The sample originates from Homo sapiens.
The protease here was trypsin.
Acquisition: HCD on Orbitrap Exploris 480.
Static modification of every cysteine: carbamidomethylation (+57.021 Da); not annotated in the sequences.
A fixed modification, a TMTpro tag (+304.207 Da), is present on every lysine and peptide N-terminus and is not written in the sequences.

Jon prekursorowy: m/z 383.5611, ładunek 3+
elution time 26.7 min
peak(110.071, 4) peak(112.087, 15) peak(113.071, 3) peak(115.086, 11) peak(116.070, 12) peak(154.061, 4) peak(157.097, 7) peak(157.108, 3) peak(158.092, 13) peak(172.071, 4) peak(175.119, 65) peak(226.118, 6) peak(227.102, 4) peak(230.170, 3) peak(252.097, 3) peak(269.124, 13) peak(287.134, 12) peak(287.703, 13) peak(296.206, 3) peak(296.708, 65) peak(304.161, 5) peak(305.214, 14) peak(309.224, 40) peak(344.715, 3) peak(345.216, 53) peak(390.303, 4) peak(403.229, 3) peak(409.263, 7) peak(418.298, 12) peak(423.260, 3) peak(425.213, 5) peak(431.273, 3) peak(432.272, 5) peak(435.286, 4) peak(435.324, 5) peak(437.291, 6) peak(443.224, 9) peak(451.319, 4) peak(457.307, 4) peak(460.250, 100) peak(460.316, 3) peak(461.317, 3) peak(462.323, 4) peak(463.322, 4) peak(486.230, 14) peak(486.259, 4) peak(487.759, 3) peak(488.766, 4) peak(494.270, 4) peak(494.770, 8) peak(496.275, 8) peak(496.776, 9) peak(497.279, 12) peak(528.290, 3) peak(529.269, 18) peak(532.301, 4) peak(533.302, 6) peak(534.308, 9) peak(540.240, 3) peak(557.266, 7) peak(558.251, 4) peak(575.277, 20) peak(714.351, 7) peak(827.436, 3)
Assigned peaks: {"y1": 175.12, "y2": 304.16, "y3": 403.23, "y4": 460.25, "y5": 575.28, "b1": 418.30, "b2++": 287.70, "b3++": 345.22, "b5++": 423.26, "y1-H2O": 157.11, "y1-NH3": 158.09, "y2-NH3": 287.13, "y4-NH3": 443.22, "y5-H2O": 557.27, "y5-NH3": 558.25, "y6-NH3": 714.35, "a1": 390.30, "GV internal": 157.10, "Imm-R-NH3": 112.09, "whole tag": 305.21}
Peptide candidates:
1. LRDGVER (prob. 99%)
Mods: only the fixed ones | Calculated monoisotopic mass: 1147.6634 Da | Organism: Homo sapiens | Precursor neutral mass: 1147.661 Da | Residues the ladder does not order: none